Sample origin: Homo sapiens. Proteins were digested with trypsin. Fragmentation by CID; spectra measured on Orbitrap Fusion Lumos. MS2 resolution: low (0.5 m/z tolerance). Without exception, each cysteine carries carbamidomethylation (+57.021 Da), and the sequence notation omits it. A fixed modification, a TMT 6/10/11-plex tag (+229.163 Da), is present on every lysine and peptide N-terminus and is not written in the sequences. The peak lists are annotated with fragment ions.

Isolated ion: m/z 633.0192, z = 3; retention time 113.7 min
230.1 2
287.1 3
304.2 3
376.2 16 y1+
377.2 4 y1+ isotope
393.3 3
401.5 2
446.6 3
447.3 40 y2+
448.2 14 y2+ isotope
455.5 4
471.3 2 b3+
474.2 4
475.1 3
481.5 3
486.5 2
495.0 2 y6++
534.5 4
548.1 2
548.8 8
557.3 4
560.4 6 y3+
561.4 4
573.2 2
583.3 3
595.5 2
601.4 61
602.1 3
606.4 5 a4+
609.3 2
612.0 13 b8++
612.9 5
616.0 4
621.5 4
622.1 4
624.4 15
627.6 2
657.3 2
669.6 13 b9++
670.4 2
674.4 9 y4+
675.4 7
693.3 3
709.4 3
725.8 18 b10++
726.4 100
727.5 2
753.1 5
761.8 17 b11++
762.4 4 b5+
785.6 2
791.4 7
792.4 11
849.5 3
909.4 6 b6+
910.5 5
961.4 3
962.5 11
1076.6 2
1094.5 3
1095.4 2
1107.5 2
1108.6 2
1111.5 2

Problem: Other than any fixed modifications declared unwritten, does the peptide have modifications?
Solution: Yes - oxidation on M6.

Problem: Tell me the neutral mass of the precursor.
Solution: It is 1896.036 Da, since (m/z − 1.00728) × 3 gives that value.

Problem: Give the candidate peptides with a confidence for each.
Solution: {"AVAYQM(+15.99)WQNLAK": 0.99}

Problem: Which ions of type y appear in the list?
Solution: y1, y2, y3, y4 and y6.

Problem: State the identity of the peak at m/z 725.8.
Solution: m/z: 725.8 | Ion: b10++ | Description: the first 10 residues (AVAYQMWQNL), charge 2+

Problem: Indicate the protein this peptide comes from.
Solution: Marginal zone B- and B1-cell-specific protein (MZB1, Q8WU39), residues 55 to 66.

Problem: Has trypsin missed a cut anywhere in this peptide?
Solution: Zero missed sites.